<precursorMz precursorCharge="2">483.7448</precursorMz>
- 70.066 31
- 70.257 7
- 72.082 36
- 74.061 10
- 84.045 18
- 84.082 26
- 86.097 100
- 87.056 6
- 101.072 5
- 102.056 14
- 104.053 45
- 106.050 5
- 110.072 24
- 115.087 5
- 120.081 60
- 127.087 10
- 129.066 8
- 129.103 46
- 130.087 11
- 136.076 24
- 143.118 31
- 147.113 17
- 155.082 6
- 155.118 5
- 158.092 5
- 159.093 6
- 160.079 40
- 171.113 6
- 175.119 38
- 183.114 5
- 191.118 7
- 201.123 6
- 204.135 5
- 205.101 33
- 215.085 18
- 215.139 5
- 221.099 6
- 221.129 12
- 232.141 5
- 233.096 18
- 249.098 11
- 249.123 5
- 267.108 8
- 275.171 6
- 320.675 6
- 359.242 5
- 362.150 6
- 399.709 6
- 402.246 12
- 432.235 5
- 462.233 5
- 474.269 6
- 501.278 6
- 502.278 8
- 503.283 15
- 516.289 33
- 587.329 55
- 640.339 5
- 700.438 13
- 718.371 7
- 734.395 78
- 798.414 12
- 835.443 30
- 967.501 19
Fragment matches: 175.119 = y1 +R; 402.246 = y4 +GAV; 516.289 = y5 +N; 587.329 = y6 +A; 734.395 = y7 +F; 835.443 = y8 +T; 233.096 = b2 +MT; 158.092 = y1-NH3; 215.085 = b2-H2O; 362.150 = b3-H2O; 205.101 = a2; 101.072 = int GA-CO; 129.066 = int GA; 143.118 = int AV-CO; 171.113 = int AV; 221.129 = int TF-CO; 249.123 = int TF; 72.082 = immonium V; 74.061 = immonium T; 87.056 = immonium N; 104.053 = immonium M; 120.081 = immonium F
Potential peptides:
- MTFANGAVR: 99%
Modifications: none
Molecular formula: C41H67N13O12S
Error: -0.2 ppm
Intensity explained: 49%
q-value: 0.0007

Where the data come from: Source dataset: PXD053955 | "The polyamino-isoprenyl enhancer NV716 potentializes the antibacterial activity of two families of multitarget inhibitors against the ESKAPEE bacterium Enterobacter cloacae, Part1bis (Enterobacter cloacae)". Organism of origin: Enterobacter cloacae. Conditions of this sample: strain: ATCC 23355; material: cell lysate; extract: streptavidin enrichment of click-labelled proteins. Cleavage enzyme: trypsin. The experiment used Q Exactive Plus as its mass spectrometer. Processing: isotope clusters collapsed and converted to charge 1; other peaks left as measured.